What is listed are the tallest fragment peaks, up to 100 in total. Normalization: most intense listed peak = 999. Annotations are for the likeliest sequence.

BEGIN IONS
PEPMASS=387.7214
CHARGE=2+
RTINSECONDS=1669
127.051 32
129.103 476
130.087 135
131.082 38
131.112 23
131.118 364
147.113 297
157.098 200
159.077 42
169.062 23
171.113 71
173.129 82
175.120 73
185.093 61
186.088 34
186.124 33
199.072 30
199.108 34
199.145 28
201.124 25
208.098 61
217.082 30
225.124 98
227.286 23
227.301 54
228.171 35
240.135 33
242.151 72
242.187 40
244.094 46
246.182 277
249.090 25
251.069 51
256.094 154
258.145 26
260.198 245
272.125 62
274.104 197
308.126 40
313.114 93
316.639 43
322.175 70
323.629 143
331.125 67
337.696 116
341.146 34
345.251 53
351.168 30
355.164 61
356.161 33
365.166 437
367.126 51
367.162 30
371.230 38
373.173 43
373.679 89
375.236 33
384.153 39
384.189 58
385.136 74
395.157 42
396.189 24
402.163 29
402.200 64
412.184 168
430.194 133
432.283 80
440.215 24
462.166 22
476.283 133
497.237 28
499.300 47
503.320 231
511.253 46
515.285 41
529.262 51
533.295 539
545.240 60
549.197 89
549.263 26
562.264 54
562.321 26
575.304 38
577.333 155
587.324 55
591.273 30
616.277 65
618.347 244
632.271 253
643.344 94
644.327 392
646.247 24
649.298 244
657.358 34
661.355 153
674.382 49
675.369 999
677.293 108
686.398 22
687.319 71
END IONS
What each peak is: 129.10 a2; 130.09 y1-NH3; 147.11 y1; 157.10 b2; 228.17 y2-H2O; 240.14 internal ASV-H2O; 244.09 internal GDA; 246.18 y2; 256.09 internal DAS-H2O; 258.15 internal ASV; 272.13 b3; 274.10 internal DAS; 331.13 internal GDAS; 345.25 y3; 373.17 internal DASV; 402.20 a5; 412.18 b5-H2O; 430.19 b5; 432.28 y4; 503.32 y5; 511.25 b6-H2O; 529.26 b6; 618.35 y6; 657.36 y7-H2O; 675.37 y7
Top hit: VGDASVVK (confident)
Modifications: none
Chemical formula: C33H59N9O12
Mass error: -0.1 ppm
Intensity explained: 40%
Order not fixed by the main ion series: none

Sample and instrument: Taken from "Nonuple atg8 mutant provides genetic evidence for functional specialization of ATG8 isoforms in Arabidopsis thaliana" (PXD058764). Organism of origin: Arabidopsis thaliana. Conditions of this sample: strain: Col-0; material: seedlings, 7-day-old; extract: streptavidin pull-down of biotinylated proteins, on-bead trypsin digest. Peptides were generated by digestion with trypsin. MS2 spectra: HCD, acquired on Orbitrap Exploris 480.